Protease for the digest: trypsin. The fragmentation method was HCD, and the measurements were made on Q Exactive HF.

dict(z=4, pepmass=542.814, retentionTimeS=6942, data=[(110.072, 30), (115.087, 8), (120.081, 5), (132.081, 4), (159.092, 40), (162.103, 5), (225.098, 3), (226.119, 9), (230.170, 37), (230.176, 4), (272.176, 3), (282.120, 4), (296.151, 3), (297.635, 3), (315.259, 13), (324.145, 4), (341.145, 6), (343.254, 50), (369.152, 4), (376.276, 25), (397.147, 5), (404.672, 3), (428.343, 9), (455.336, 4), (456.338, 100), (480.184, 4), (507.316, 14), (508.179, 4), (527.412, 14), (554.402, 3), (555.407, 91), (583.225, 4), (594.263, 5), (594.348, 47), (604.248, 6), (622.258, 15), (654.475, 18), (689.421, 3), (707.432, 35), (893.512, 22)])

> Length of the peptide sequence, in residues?
The peptide is 15 residues long.

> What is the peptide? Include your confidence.
[+229.1629]-LLVVPQDGSHWLSMK[+229.1629], probability 0.99

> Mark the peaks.
110.072 (imm H); 159.092 (imm W); 225.098 (internal SH); 226.119 (internal PQ); 230.170 (tag ion); 282.120 (internal GSH); 296.151 (internal HW-CO); 315.259 (a1+); 324.145 (internal HW); 341.145 (internal PQD); 343.254 (b1+); 376.276 (y1+); 397.147 (internal DGSH); 428.343 (a2+); 456.338 (b2+); 507.316 (y2+); 527.412 (a3+); 555.407 (b3+); 594.348 (y3+); 622.258 (internal PQDGSH); 654.475 (b4+); 689.421 (y4-H2O+); 707.432 (y4+); 893.512 (y5+)

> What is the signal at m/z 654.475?
The ion at m/z 654.475 is b4+, corresponding to the first 4 residues (LLVV), charge 1+.

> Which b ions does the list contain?
b1, b2, b3 and b4.

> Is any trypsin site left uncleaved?
It has none.

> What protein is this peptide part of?
UDP-glucuronosyltransferase 1A6 (UGT1A6, P19224), residues 29 to 43.